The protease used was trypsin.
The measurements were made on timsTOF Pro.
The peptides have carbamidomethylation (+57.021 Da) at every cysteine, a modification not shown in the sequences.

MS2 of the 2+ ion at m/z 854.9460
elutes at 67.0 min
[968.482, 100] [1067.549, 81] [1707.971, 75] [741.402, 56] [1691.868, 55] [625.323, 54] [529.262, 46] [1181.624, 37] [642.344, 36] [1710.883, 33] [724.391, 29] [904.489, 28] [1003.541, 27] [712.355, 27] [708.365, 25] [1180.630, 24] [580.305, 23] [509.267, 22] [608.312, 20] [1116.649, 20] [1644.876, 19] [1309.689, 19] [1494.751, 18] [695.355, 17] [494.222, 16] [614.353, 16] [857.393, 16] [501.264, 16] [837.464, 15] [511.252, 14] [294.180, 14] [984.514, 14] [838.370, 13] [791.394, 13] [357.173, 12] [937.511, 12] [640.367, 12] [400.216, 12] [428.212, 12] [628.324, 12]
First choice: TLANEIVLM[Oxidation]QAGSAFK [secure]
Formula: C75H125N19O24S | Error: -5.3 ppm | Matched intensity: 64% | Backbone bonds with an ion: 10 of 15 | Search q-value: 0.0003 | Measured neutral mass: 1707.877 Da | Order taken from the database: T1-L2, L8-M9, G12-A14, F15-K16
Peaks accounted for:
y2	294.180
y5	509.267
y6	580.305
y7	708.365
y9	968.482
y10	1067.549
y11	1180.630
y12	1309.689
y13^2+	712.355
y14	1494.751
b4	400.216
b5	529.262
b6	642.344
b7	741.402
y8-17	838.370
y9-64	904.489
b5-18	511.252
b6-17	625.323
b7-17	724.391
b8-17	837.464
b9-17	984.514
a5	501.264
internal-NEI	357.173
internal-LANE	428.212